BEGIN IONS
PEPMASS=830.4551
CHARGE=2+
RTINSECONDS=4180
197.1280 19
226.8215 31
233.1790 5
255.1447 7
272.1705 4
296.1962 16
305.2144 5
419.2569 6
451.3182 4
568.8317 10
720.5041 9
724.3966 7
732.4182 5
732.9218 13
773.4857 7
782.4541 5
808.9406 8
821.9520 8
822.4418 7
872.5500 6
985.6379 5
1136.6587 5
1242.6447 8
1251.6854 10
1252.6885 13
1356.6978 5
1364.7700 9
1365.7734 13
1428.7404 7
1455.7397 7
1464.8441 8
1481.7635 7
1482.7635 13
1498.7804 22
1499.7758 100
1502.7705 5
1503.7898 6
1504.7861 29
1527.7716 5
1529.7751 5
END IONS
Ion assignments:
mz,ion
255.14,y2-NH3
272.17,y2
305.21,whole tag
419.26,b1
724.40,b4
821.95,precursor-NH3++
Possible identities:
1. (tmtpro)-NGTFVTTYLSPR 90%
Calculated mass: 1658.8953 Da
Precursor error: +0.2 ppm
Share of listed intensity explained: 8%
Bonds covered: 3 of 11
Precursor neutral mass: 1658.896 Da
Order not fixed by the main ion series: G2-F4, V5-S10, P11-R12

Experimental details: Digestion was done with trypsin. Instrument for these spectra: Orbitrap Fusion Lumos.